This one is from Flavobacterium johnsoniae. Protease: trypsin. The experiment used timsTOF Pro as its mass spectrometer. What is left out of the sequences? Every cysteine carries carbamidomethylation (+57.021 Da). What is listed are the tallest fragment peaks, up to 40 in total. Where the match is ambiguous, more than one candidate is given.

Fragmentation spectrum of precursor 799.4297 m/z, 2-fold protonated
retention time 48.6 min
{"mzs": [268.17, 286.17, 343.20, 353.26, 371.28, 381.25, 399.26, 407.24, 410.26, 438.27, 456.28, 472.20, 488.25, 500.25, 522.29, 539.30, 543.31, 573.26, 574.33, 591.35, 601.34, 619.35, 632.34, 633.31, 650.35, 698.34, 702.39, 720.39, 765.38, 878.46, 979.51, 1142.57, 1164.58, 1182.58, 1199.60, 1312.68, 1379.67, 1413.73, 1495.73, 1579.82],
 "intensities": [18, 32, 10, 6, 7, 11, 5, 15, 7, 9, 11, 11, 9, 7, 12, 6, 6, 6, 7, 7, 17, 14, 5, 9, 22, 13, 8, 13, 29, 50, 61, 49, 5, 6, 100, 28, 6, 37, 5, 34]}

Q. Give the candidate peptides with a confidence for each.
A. {"ALTLGYTLDQDFIK": "almost certain"}

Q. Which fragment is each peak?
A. 268.17 b3-H2O; 286.17 b3; 381.25 b4-H2O; 399.26 b4; 438.27 b5-H2O; 456.28 b5; 472.20 internal LDQD; 522.29 y4; 601.34 b6-H2O; 619.35 b6; 632.34 y5-H2O; 650.35 y5; 702.39 b7-H2O; 720.39 b7; 765.38 y6; 878.46 y7; 979.51 y8; 1142.57 y9; 1182.58 y10-NH3; 1199.60 y10; 1312.68 y11; 1413.73 y12

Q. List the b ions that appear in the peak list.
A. b3, b4, b5, b6 and b7.

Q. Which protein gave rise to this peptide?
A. TonB-linked outer membrane protein, SusC/RagA family (SAMN05444388_11739, A0A1M5VFT2), residues 946 to 959.

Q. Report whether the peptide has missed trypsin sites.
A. No.

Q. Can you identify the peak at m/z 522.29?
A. The peak at m/z 522.29 belongs to y4, i.e. the last 4 residues (DFIK), charge 1+.